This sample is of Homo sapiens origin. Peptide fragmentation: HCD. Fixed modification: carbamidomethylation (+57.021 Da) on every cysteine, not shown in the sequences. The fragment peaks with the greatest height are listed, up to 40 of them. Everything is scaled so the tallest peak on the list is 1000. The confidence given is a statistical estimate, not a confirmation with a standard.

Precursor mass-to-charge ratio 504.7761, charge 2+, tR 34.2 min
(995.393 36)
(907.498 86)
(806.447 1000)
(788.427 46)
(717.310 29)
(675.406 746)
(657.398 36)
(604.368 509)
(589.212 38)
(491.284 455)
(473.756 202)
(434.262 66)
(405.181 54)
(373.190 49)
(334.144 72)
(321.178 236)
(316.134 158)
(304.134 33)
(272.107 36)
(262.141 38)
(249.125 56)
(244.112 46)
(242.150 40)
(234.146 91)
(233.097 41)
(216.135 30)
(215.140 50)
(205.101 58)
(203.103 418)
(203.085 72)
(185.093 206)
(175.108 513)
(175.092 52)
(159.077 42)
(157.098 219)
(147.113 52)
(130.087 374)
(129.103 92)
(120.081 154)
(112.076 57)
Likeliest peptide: TTMALGLSSK
Assignment confidence: 0.99
Close rivals: none
Elemental formula: C42H77N11O15S
Error: +5.5 ppm
Source protein: RUN domain-containing protein 3A (RUNDC3A, Q59EK9)
Residues: 8-17
Protein's organism: Homo sapiens
Precursor neutral mass: 1007.538 Da
Peak identities: [(129.10, "y1-H2O"), (130.09, "y1-NH3"), (147.11, "y1"), (175.09, "int(MA-CO)"), (175.11, "a2"), (185.09, "b2-H2O"), (203.09, "int(MA)"), (203.10, "b2"), (205.10, "int(TM-CO)"), (216.14, "y2-H2O"), (233.10, "int(TM)"), (234.15, "y2"), (242.15, "int(ALG)"), (304.13, "int(TMA)"), (316.13, "b3-H2O"), (321.18, "y3"), (334.14, "b3"), (373.19, "int(MALG)"), (405.18, "b4"), (434.26, "y4"), (491.28, "y5"), (604.37, "y6"), (657.40, "y7-H2O"), (675.41, "y7"), (806.45, "y8"), (907.50, "y9")]